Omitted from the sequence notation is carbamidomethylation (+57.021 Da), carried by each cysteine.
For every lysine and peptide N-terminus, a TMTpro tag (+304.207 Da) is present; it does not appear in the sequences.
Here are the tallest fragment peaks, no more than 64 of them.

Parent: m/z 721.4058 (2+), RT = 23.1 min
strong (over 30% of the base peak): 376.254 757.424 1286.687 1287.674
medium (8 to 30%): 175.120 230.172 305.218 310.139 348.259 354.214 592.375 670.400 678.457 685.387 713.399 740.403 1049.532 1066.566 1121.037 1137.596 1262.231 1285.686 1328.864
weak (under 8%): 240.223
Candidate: APPDSPTTPVR
Reliability: very likely, 90%
Also possible: none found
Elemental formula: C57[13C]7H105N15[15N]2O20
Calculated monoisotopic mass: 1440.7897 Da
Precursor error: +5.1 ppm
Matched intensity: 57%
Bonds covered: 4 of 10
From protein: Tau-tubulin kinase 1 (Ttbk1, Q6PCN3)
Species: Mus musculus
Residues whose order the peaks leave open: P2-D4, P6-V10
Fragment ions: 175.120 y1, 305.218 cleaved tag, 348.259 a1, 354.214 y3-NH3, 376.254 b1, 670.400 y6, 685.387 b4, 740.403 y7-NH3, 757.424 y7, 1049.532 y10-NH3, 1066.566 y10

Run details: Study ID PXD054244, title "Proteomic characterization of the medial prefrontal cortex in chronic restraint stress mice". Species sampled: Mus musculus. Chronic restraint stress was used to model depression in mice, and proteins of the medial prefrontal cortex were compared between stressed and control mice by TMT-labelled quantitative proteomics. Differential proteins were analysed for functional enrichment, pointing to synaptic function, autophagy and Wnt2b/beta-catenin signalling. The sample: material: medial prefrontal cortex. Protease for the digest: trypsin. The instrument was Orbitrap Fusion Lumos.